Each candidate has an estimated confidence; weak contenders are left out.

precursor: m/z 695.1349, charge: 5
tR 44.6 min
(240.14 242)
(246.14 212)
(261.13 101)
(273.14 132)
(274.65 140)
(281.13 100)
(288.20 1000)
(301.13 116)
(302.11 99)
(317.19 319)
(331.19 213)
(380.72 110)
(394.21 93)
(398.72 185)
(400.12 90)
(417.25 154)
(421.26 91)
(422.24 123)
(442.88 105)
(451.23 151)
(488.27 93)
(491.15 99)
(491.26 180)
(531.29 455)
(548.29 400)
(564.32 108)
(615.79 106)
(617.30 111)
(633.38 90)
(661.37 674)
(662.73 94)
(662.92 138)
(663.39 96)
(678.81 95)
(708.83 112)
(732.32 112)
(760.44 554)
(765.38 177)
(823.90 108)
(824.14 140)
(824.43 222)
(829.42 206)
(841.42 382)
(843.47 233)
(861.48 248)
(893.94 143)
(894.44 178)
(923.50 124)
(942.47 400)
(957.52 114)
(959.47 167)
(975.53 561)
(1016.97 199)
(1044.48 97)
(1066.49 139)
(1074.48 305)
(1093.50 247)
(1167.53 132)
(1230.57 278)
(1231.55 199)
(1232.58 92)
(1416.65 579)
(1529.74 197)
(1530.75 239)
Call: YPIEHGIITNWDDMEKIWHHS(fo)FYNELR [85%]; anything else [15%]
PTMs: formylation on S21
Calculated mass: 3470.6142 Da
Mass error: +6.9 ppm
Explained intensity: 42%
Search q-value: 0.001
Annotation: {"288.20": "y2", "417.25": "y3", "531.29": "y4", "841.42": "y6", "1093.50": "y8", "1230.57": "y9", "615.79": "y9^2+", "1416.65": "y10", "708.83": "y10^2+", "1529.74": "y11", "765.38": "y11^2+", "829.42": "y12^2+", "893.94": "y13^2+", "959.47": "y14^2+", "1016.97": "y15^2+", "1074.48": "y16^2+", "1167.53": "y17^2+", "261.13": "b2", "923.50": "b8", "421.26": "int. HGII", "491.15": "int. DDME", "894.44": "y13^2+ M+1", "1530.75": "y11 M+1"}

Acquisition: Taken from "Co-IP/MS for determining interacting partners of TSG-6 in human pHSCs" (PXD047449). The sample was taken from Homo sapiens. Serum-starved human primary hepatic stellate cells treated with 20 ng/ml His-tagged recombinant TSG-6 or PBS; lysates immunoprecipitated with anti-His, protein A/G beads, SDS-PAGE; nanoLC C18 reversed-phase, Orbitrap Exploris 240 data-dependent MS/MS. Sample details: material: primary hepatic stellate cells; treatment: recombinant His-tagged TSG-6; time: 2 h; extract: anti-His tag co-immunoprecipitation. Digested with trypsin. How were the ions fragmented? By HCD.